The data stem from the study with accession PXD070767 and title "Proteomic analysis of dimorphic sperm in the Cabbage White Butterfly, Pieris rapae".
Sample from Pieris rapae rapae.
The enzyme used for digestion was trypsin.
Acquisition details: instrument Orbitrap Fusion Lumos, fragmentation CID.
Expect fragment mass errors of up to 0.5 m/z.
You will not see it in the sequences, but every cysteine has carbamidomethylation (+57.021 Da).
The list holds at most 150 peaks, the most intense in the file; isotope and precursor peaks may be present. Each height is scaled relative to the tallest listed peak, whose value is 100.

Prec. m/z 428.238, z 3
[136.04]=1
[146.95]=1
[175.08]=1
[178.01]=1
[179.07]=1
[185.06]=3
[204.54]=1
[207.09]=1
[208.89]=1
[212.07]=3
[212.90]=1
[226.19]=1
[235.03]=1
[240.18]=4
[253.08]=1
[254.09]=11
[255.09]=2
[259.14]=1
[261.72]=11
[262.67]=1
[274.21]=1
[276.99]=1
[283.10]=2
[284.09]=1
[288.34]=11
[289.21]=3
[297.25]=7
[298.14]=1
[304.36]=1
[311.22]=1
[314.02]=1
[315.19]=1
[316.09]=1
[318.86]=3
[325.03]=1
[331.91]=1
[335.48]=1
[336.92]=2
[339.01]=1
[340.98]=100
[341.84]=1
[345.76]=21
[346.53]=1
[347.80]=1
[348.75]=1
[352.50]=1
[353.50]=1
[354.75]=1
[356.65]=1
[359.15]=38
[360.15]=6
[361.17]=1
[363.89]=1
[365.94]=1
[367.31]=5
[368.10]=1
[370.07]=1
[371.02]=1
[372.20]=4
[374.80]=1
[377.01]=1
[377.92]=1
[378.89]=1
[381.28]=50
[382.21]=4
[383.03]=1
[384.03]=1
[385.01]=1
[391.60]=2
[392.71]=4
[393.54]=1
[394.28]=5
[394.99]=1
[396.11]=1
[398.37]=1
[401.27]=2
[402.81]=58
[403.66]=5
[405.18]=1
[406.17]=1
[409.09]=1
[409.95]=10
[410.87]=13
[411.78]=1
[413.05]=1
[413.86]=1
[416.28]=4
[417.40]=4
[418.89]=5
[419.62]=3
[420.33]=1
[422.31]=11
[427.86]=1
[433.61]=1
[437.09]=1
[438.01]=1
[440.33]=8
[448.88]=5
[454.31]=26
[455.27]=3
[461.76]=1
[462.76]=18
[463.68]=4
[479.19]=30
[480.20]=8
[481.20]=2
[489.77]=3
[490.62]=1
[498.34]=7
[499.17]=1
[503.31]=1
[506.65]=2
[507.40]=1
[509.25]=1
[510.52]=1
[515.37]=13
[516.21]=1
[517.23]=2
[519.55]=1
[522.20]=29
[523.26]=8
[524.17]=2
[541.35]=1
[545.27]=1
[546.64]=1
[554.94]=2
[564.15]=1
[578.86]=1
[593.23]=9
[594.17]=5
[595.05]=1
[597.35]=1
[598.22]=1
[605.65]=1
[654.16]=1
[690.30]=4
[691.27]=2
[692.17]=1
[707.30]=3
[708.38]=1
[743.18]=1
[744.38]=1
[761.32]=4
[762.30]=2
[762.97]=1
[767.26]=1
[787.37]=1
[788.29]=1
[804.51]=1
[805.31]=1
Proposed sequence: RPGPAPNAYALR
Confidence: 0.99
Not ruled out: none in contention
Modifications: none
Monoisotopic mass: 1281.6942 Da
Matched intensity: 51%
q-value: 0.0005
Precursor neutral mass: 1281.692 Da
Peaks accounted for: y(3) 359.15, y(4) 522.20, y(4)²⁺ 261.72, y(5) 593.23, y(6) 707.30, y(7)²⁺ 402.81, y(10)²⁺ 515.37, b(2) 254.09, b(5) 479.19, b(7) 690.30, b(7)²⁺ 345.76, b(8) 761.32, b(8)²⁺ 381.28, b(9)²⁺ 462.76, b(10)²⁺ 498.34, a(3) 283.10, precursor-H2O³⁺ 422.31, y(3) M+1 360.15, b(5) M+1 480.20, y(4) M+1 523.26, b(7) M+1 691.27, y(6) M+1 708.38, b(8) M+1 762.30